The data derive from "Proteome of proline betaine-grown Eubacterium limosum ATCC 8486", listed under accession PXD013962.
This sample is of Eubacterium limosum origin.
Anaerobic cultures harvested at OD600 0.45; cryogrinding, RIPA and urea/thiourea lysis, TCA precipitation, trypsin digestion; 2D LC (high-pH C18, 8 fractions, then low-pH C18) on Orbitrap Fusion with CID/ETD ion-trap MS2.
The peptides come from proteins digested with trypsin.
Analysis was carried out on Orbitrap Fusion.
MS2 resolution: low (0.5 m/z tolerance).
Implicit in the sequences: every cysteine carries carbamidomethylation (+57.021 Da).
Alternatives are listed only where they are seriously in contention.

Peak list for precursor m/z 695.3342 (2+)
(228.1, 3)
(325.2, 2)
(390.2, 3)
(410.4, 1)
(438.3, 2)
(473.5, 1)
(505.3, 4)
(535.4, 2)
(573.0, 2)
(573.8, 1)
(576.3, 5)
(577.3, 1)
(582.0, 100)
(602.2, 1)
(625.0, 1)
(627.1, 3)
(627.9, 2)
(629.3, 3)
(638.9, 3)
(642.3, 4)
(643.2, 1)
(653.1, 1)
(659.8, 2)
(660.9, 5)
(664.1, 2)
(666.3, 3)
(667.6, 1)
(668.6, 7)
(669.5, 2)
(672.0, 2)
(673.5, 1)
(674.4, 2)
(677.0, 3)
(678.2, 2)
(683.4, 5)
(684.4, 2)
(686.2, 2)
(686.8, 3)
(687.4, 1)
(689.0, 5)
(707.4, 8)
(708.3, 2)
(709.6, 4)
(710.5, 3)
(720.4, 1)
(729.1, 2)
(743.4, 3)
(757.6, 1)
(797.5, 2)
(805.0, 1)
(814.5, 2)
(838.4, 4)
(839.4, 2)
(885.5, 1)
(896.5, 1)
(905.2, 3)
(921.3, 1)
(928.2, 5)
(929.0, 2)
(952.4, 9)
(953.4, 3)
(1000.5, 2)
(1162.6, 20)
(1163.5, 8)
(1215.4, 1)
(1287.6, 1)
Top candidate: LNPINMMADSGAR [0.99]
Mods: none | Molecular formula: C56H96N18O19S2 | Monoisotopic mass: 1388.6541 Da | Intensity explained: 63% | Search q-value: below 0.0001 | Taxon: Eubacterium limosum
Fragment ions: y4 = 390.2, y5 = 505.3, y6 = 576.3, y7 = 707.4, y8 = 838.4, y9 = 952.4, y11 = 1162.6, y11++ = 582.0, y12++ = 638.9, b6 = 683.4, b6-NH3 = 666.3, y6 isotope = 577.3, b6 isotope = 684.4, y7 isotope = 708.3, y8 isotope = 839.4, y9 isotope = 953.4, y11 isotope = 1163.5